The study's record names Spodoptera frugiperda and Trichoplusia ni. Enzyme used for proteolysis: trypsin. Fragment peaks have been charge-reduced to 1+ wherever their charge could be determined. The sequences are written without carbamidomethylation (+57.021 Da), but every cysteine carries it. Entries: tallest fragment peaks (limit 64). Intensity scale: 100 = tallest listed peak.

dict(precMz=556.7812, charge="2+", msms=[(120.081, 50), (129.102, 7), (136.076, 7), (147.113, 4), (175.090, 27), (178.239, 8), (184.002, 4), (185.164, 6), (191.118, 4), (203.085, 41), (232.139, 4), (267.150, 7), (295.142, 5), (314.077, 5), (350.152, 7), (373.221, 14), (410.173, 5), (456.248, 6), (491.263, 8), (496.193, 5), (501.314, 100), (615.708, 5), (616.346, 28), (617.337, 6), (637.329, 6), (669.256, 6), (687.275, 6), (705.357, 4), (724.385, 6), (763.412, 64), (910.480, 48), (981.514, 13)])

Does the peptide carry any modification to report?
None.

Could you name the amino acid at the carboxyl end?
K = lysine.

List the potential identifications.
#1 MAFFDPTRK (confidence 0.99)

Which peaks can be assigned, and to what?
{"120.081": "imm F", "129.102": "y1-H2O", "147.113": "y1", "175.090": "a2", "203.085": "b2", "267.150": "FF-CO internal", "295.142": "FF internal", "350.152": "b3", "410.173": "FFD internal", "491.263": "y8²⁺", "501.314": "y4", "616.346": "y5", "763.412": "y6", "910.480": "y7", "981.514": "y8"}

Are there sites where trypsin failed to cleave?
1, on the C-terminal side of R8.

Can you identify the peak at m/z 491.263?
m/z 491.263 is labelled y8²⁺, which refers to the last 8 residues (AFFDPTRK), charge 2+.

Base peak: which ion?
Identity of m/z 501.314: y4 - the last 4 residues (PTRK), charge 1+.

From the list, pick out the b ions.
b2 and b3.